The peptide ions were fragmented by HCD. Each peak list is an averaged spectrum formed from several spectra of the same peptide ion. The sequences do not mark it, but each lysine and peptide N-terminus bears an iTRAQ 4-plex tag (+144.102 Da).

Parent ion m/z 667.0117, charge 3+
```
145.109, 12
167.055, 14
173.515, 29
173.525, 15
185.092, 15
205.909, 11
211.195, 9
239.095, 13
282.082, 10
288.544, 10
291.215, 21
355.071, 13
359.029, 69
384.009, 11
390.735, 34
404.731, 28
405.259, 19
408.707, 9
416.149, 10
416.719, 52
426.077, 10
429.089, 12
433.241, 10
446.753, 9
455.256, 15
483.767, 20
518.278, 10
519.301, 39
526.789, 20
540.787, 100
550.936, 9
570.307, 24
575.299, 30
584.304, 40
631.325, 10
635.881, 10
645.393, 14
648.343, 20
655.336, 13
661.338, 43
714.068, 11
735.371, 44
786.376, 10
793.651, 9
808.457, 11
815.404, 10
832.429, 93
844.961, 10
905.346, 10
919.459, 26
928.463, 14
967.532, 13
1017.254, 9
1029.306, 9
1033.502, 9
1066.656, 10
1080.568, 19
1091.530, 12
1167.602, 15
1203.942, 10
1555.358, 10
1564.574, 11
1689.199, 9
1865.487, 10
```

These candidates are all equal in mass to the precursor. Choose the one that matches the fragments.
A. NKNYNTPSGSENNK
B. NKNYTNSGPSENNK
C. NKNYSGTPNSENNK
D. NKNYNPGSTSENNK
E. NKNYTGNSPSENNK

NKNYTGNSPSENNK, candidate E.

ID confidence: almost certain, 99%
Matched peaks:
intact tag 145.109
int(SP) 185.092
y1 291.215
b4²⁺ 404.731
y2 405.259
y6²⁺ 416.719
b5²⁺ 455.256
b6²⁺ 483.767
y3 519.301
b7²⁺ 540.787
b8-H2O²⁺ 575.299
b8²⁺ 584.304
b3 645.393
y4 648.343
p-NH3³⁺ 661.338
y5 735.371
b4 808.457
y6-NH3 815.404
y6 832.429
y7 919.459
y8 1033.502
b7 1080.568
b8 1167.602